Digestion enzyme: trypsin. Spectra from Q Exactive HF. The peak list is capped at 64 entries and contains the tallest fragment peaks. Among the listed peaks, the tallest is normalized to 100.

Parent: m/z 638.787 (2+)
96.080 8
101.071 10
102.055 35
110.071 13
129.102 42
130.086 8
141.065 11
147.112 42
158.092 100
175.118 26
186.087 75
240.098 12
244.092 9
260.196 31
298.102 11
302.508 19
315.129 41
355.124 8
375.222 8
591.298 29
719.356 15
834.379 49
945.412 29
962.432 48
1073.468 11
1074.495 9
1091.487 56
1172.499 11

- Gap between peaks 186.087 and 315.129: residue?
  The residue mass of glutamate (E) is 129.043, which matches the gap of 129.042.

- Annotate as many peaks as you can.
  y1 +K 147.112
y2 +I 260.196
y3 +D 375.222
y5 +SE 591.298
y6 +Q 719.356
y7 +D 834.379
y8 +Q 962.432
y9 +E 1091.487
b2 +NA 186.087
b3 +E 315.129
y1-H2O 129.102
y1-NH3 130.086
y8-NH3 945.412
y9-H2O 1073.468
b3-NH3 298.102
a2 158.092
int(QD) 244.092
immonium Q 101.071
immonium E 102.055

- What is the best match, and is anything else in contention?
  {"NAEQDQSEDIK": "very strong, 99%"}

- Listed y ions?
  y1, y2, y3, y5, y6, y7, y8 and y9.